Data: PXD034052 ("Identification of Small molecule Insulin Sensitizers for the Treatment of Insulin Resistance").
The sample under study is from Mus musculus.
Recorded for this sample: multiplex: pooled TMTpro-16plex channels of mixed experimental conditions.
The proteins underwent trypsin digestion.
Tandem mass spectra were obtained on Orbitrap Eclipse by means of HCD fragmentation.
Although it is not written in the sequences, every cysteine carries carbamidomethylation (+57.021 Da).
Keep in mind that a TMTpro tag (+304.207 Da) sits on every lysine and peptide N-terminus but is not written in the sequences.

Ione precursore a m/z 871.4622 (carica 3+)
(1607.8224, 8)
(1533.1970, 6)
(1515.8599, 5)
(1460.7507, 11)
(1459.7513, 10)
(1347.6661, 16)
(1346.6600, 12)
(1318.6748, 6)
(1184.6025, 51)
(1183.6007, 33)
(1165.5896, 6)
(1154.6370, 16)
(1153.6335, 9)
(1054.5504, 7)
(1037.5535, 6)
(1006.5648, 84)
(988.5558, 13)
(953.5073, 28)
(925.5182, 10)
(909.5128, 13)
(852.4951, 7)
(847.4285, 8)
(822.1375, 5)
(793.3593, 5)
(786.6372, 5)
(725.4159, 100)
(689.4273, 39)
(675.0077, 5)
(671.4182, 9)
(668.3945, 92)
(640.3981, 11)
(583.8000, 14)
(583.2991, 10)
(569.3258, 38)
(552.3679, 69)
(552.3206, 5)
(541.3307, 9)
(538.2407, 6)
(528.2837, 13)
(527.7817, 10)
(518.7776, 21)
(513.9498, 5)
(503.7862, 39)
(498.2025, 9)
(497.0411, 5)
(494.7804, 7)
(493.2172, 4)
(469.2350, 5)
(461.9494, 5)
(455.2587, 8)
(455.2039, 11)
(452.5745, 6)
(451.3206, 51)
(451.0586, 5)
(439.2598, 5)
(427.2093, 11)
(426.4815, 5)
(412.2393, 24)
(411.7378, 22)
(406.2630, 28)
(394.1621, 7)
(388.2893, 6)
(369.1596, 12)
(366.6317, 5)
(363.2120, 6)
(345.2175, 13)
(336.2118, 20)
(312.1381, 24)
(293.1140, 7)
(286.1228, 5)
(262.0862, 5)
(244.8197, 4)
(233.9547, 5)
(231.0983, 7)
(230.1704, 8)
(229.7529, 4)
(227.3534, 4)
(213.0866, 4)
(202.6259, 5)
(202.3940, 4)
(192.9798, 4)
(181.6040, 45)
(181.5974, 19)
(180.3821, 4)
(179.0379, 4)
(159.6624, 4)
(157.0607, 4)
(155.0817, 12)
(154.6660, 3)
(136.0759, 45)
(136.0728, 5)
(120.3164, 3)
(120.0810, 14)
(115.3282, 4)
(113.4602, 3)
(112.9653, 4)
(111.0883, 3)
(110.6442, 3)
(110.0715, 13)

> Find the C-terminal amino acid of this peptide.
K (lysine).

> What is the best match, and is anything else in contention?
TYVGPMTEYLFPGYHTK
Estimated probability: 99%
Alternative assignments: n/a

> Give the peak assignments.
110.0715 H immonium, 120.0810 F immonium, 136.0759 Y immonium, 155.0817 internal GP, 213.0866 internal TE-H2O, 231.0983 internal TE, 286.1228 internal GPM, 293.1140 internal EY, 336.2118 y3-H2O^2, 345.2175 y3^2, 394.1621 internal TEY, 406.2630 b1, 451.3206 y1, 455.2039 internal PGYH, 455.2587 y5^2, 494.7804 y6-H2O^2, 503.7862 y6^2, 541.3307 a2, 552.3679 y2, 569.3258 b2, 640.3981 a3, 668.3945 b3, 671.4182 y3-H2O, 689.4273 y3, 725.4159 b4, 852.4951 y4, 909.5128 y5, 925.5182 a6, 953.5073 b6, 988.5558 y6-H2O, 1006.5648 y6, 1054.5504 b7, 1153.6335 y7, 1165.5896 b8-H2O, 1183.6007 b8, 1318.6748 a9, 1346.6600 b9, 1347.6661 b9+i, 1459.7513 b10, 1460.7507 b10+i